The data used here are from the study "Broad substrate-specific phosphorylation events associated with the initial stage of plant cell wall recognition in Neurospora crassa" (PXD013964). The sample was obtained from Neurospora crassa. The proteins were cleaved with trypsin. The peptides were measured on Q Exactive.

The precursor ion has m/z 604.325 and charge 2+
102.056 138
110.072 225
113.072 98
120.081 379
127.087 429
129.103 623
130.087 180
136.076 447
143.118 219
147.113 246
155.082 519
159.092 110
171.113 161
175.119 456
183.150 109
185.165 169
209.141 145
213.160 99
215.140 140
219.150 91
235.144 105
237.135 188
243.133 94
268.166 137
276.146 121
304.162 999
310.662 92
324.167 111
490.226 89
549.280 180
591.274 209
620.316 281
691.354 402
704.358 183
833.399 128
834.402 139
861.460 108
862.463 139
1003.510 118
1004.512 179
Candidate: KLSEMLEMVK - low, 60%
Identified fragments:
147.11 → y1
129.10 → y1-H2O
130.09 → y1-NH3
102.06 → E immonium